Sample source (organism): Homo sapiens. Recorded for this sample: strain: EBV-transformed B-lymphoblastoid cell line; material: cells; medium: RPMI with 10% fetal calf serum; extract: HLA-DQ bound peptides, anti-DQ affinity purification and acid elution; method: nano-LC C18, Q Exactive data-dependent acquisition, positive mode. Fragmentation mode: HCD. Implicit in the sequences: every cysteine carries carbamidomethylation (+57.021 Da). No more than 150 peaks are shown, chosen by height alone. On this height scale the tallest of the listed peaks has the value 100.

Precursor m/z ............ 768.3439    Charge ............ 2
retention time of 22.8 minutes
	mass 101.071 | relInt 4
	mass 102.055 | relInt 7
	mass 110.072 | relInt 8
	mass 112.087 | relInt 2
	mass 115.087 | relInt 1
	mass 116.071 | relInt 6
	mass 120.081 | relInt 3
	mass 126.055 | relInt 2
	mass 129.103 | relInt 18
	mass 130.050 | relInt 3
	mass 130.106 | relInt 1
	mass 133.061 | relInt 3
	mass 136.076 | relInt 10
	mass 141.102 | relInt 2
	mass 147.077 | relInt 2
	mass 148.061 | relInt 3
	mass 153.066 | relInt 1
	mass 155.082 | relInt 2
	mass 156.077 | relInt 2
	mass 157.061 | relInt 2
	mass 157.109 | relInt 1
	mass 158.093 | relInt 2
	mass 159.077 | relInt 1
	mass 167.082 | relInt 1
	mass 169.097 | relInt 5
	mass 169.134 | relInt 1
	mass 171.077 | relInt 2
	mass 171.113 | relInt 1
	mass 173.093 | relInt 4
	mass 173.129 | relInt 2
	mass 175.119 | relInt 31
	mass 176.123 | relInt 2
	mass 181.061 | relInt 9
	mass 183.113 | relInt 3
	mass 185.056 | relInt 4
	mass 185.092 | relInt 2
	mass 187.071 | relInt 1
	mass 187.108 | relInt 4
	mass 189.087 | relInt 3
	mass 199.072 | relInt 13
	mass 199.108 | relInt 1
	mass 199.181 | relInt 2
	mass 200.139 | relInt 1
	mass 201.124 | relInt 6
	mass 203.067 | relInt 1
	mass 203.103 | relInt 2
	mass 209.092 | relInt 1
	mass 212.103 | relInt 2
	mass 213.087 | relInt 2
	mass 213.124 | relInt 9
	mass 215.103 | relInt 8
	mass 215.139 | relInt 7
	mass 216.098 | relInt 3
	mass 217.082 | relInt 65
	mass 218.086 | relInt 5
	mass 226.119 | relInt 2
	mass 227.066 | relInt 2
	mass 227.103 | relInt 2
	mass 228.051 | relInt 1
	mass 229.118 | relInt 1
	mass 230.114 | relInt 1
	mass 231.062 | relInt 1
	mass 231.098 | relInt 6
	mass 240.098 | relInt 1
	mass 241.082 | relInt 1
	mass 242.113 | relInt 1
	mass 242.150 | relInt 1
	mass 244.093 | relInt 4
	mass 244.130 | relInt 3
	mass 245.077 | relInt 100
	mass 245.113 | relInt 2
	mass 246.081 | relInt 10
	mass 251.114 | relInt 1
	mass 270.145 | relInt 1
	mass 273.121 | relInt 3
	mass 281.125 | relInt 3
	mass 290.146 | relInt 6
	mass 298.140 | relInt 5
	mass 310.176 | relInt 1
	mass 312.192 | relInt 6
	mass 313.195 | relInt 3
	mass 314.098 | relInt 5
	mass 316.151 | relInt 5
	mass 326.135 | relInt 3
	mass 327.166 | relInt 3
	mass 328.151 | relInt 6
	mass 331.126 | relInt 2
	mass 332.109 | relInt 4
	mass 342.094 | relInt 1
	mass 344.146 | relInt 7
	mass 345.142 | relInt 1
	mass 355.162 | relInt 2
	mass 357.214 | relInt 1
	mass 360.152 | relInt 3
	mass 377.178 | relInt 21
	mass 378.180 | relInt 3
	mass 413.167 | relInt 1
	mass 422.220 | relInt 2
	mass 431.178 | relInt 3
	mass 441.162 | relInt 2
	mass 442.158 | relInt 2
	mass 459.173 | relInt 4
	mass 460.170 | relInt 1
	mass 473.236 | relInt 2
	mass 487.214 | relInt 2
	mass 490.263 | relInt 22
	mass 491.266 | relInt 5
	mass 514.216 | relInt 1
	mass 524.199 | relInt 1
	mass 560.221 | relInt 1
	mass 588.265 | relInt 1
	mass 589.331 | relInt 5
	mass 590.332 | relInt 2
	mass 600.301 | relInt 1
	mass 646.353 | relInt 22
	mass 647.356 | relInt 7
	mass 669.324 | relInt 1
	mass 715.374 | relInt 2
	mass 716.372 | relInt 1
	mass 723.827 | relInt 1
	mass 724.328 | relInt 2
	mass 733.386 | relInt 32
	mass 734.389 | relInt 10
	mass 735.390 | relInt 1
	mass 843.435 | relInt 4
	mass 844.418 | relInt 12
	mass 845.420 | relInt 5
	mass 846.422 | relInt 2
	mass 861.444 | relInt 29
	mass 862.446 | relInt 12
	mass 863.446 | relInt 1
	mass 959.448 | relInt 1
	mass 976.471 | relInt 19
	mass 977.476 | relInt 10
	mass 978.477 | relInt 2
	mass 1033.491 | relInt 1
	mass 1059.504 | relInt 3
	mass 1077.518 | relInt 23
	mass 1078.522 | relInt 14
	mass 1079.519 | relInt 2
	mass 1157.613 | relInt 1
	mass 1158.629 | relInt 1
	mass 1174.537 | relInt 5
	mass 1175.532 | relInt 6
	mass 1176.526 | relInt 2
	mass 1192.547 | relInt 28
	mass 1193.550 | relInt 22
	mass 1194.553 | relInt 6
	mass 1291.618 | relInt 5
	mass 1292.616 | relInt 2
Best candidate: DEVDTDQSGVLSDR (99%)
PTMs: none
Elemental formula: C60H98N18O29
Precursor error: -1.0 ppm
Matched intensity: 77%
Backbone bonds with an ion: 12 of 13
Precursor neutral mass: 1534.673 Da
Stretches of unproven order: D1-E2
Labelled peaks:
ion	m/z
b2	245.08
a2	217.08
y7	733.39
y1	175.12
y8	861.44
y11	1192.55
y10	1077.52
y4	490.26
y6	646.35
y11 M+1	1193.55
y3	377.18
y9	976.47
y10 M+1	1078.52
y8-NH3	844.42
y8 M+1	862.45
b2 M+1	246.08
y7 M+1	734.39
y9 M+1	977.48
int. VD	215.10
y6 M+1	647.36
immonium E	102.06
b3	344.15
int. LS	201.12
y2	290.15
y11 M+2	1194.55
y11-H2O M+1	1175.53
y5	589.33
y8-NH3 M+1	845.42
y4 M+1	491.27
int. DTD-H2O	314.10
a2 M+1	218.09
a3	316.15
y11-H2O	1174.54
y12	1291.62
int. DQ	244.09
y8-H2O	843.44
int. SD-H2O	185.06
immonium Q	101.07
int. VD-CO	187.11
b4	459.17
int. DTD	332.11
int. SGV	244.13
y3-NH3	360.15
b3-H2O	326.14
int. QS	216.10
int. LS-H2O	183.11
y3 M+1	378.18
y10-H2O	1059.50
y2-NH3	273.12
a4	431.18
y1 M+1	176.12
y10 M+2	1079.52
y4-NH3	473.24
y12 M+1	1292.62
immonium R-NH3	112.09
y11-H2O M+2	1176.53
y1-NH3	158.09
int. SGV-H2O	226.12
y7-H2O	715.37
int. DQS	331.13
b2-H2O	227.07
y9 M+2	978.48
b4-H2O	441.16
y8-H2O++	422.22
y5 M+1	590.33
int. LS-CO	173.13
y8-NH3 M+2	846.42
int. SD	203.07
int. TDQ	345.14
y1-H2O	157.11
y11-NH3++	588.27
y7 M+2	735.39
y9-NH3	959.45
y8 M+2	863.45
int. EV	229.12
int. DTDQ	460.17
int. SGVL	357.21
b5	560.22
y7-H2O M+1	716.37